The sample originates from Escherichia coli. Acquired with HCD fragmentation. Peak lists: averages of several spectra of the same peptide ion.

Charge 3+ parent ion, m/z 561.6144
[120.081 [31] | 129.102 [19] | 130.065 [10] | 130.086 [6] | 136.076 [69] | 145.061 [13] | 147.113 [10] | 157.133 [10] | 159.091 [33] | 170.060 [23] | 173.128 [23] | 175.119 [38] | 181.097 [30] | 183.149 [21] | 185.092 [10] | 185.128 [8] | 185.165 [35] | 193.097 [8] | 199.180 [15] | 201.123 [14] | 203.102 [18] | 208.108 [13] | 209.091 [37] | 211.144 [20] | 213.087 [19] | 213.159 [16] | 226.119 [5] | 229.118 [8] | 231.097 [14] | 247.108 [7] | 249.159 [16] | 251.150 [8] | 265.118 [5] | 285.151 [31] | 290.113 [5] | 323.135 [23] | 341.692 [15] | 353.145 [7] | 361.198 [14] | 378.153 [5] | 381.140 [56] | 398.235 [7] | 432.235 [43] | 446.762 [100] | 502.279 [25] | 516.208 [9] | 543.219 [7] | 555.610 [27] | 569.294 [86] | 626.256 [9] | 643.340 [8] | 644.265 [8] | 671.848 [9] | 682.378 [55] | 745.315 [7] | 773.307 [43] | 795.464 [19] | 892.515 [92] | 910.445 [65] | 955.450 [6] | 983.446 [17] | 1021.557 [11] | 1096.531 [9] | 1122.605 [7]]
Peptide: QPN(deam)GYTEPLLHAWR (0.99)
Mods: deamidation on N3 | Chemical formula: C77H111N21O22 | Theoretical neutral mass: 1681.8213 Da | Intensity explained: 72% | Taxon: Escherichia coli
Fragment assignments: 136.076 [imm. Y] | 159.091 [imm. W] | 175.119 [y1] | 183.149 [internal-PL-CO] | 185.092 [internal-PN(deam)-CO] | 203.102 [internal-TE-CO] | 208.108 [b2-H2O] | 209.091 [b2-NH3] | 211.144 [internal-PL] | 213.087 [internal-PN(deam)] | 226.119 [b2] | 231.097 [internal-TE] | 247.108 [internal-YT-H2O] | 251.150 [internal-LH] | 265.118 [internal-YT] | 285.151 [y4++] | 323.135 [b3-H2O] | 341.692 [y5++] | 361.198 [y2] | 381.140 [b4-NH3] | 398.235 [y6++] | 432.235 [y3] | 446.762 [y7++] | 502.279 [y8-H2O++] | 543.219 [b5-H2O] | 555.610 [p-H2O+++] | 569.294 [y4] | 643.340 [y10++] | 644.265 [b6-H2O] | 671.848 [y11++] | 682.378 [y5] | 773.307 [b7-H2O] | 795.464 [y6] | 892.515 [y7] | 983.446 [b9-H2O] | 1021.557 [y8] | 1096.531 [b10-H2O] | 1122.605 [y9]